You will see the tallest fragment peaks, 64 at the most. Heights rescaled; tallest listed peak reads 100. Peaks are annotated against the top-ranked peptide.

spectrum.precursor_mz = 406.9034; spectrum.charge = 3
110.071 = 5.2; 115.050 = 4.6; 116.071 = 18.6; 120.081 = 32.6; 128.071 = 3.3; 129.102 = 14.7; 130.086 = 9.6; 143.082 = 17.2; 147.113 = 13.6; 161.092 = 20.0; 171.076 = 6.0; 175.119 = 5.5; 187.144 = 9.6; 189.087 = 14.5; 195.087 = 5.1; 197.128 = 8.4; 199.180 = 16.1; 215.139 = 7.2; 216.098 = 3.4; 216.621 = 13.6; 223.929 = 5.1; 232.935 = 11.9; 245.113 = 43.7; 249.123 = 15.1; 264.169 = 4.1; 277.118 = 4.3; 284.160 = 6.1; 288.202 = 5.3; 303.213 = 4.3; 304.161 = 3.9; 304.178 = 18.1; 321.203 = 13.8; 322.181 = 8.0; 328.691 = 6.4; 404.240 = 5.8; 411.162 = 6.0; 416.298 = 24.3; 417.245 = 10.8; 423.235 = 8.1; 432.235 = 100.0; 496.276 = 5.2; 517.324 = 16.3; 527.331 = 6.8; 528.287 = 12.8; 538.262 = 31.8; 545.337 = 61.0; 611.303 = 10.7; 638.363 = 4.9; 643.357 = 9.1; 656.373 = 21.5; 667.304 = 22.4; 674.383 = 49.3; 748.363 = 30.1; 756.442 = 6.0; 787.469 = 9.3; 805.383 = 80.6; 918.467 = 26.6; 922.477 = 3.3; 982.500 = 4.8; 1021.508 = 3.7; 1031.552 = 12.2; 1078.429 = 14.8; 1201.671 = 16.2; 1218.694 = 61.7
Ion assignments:
y1: 147.113
y2: 303.213
y3: 416.298
y4: 545.337
y5: 674.383
y6: 787.469
b2: 304.178
b3: 432.235
b3^2: 216.621
y1-H2O: 129.102
y1-NH3: 130.086
y4-H2O: 527.331
y4-H2O^2: 264.169
y5-H2O: 656.373
y5-H2O^2: 328.691
a3: 404.240
prec: 1218.694
imm. F: 120.081
Proposed peptide: RFQLEELRK
Confidence: 0.99
Molecular formula: C54H91N17O15; Species: Homo sapiens; Precursor neutral mass: 1217.688 Da; Order not fixed by the main ion series: R1-F2

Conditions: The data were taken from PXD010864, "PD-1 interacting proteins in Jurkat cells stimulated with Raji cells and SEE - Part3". Sample from Homo sapiens. Recorded for this sample: strain: Jurkat T cells with Raji B cells; material: cell lysate; extract: Strep-Tactin affinity purification of PD-1 complexes. The digestion used trypsin. Acquisition instrument: Orbitrap Fusion Lumos. Fragments with a clear isotope pattern were recalculated as singly charged ions.